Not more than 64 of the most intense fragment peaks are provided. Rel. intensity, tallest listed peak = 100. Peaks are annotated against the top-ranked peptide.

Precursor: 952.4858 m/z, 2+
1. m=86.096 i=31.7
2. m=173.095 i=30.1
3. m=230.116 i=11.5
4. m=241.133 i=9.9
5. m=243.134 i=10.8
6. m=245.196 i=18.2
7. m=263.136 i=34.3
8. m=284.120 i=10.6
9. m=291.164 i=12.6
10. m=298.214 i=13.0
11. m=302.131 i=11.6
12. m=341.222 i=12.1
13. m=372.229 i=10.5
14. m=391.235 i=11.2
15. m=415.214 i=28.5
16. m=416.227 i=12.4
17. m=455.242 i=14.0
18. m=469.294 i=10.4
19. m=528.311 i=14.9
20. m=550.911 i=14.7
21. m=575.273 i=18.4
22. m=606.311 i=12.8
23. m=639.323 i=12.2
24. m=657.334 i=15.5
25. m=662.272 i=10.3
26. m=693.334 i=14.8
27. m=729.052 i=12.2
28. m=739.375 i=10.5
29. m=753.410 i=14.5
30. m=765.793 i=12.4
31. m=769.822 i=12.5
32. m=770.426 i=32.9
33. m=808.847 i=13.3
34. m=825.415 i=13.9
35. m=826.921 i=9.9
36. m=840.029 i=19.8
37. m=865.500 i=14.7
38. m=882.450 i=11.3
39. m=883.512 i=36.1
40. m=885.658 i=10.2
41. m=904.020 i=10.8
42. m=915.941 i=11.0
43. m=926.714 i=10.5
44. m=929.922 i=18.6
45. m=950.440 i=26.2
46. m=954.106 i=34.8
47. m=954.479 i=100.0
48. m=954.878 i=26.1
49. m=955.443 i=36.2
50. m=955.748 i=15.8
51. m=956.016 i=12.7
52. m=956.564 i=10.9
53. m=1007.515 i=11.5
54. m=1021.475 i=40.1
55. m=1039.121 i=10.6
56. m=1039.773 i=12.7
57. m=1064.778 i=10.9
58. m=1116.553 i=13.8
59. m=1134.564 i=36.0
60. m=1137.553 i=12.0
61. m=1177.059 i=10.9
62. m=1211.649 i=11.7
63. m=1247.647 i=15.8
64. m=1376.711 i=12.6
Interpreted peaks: y3 291.164, y6 606.311, y7 693.334, y9 950.440, y10 1021.475, y11 1134.564, y12 1247.647, y13 1376.711, b2 173.095, b3 302.131, b4 415.214, b5 528.311, b6 657.334, b7 770.426, b8 883.512, b11 1211.649, y4-H2O 372.229, y11-H2O 1116.553, b3-H2O 284.120, b6-H2O 639.323, b8-H2O 865.500, int(LIA) 298.214, imm L/I 86.096
What it could be:
  ATELLELIAQESSEVGSK, 90%
Modifications: none; Monoisotopic mass: 1902.9786 Da; Mass error: -11.3 ppm; Intensity explained: 40%; Bonds covered: 11 of 17; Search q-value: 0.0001; Protein: Uncharacterized protein (MEALZ_2806, G4SZN2); Protein positions: 536-553; Species: Methylotuvimicrobium alcaliphilum; Residues whose order the peaks leave open: A1-T2, Q10-E11, S13-V15, G16-K18

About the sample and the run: Species: Methylotuvimicrobium alcaliphilum 20Z. The sample: material: cells; medium: Pi medium with methane. Digestion enzyme: trypsin. Instrument = 6550 iFunnel Q-TOF LC/MS.